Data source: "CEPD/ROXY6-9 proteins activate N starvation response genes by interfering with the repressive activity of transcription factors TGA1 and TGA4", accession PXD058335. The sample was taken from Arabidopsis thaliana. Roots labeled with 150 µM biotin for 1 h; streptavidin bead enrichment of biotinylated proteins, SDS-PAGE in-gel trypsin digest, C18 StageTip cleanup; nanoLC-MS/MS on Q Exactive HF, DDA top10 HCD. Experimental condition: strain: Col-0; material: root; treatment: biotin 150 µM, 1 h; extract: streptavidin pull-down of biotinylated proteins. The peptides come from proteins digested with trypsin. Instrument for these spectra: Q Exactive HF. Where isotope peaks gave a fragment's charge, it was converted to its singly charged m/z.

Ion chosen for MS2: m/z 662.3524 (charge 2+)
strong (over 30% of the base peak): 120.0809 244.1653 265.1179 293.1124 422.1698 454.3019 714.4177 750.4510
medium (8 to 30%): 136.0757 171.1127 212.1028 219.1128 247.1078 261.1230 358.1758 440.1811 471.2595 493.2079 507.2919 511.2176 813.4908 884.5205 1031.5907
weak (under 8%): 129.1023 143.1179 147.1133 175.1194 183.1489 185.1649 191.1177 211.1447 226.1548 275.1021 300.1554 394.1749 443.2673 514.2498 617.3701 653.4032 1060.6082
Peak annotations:
m/z 714.4177: y6
m/z 265.1179: a2
m/z 422.1698: b3-H2O
m/z 454.3019: y4
m/z 120.0809: immonium F
m/z 244.1653: y2
m/z 293.1124: b2
m/z 884.5205: y8
m/z 471.2595: internal PYPL
m/z 1031.5907: y9
m/z 813.4908: y7
m/z 440.1811: b3
m/z 493.2079: b4-H2O
m/z 261.1230: internal PY
m/z 219.1128: internal FA
m/z 358.1758: internal PYP
m/z 136.0757: immonium Y
m/z 511.2176: b4
m/z 171.1127: internal AV
m/z 275.1021: b2-H2O
m/z 143.1179: internal AV-CO
m/z 226.1548: y2-H2O
m/z 183.1489: internal PL-CO
m/z 129.1023: y1-H2O
m/z 617.3701: y5
m/z 211.1447: internal PL
m/z 191.1177: internal FA-CO
m/z 147.1133: y1
Putative peptide: EYFAVPYPLPK
Conf.: secure
Other contenders: nothing close
Mods: none; Elemental formula: C67H94N12O16; Intensity explained: 83%; Measured neutral mass: 1322.690 Da; Order taken from the database: E1-Y2, P8-L9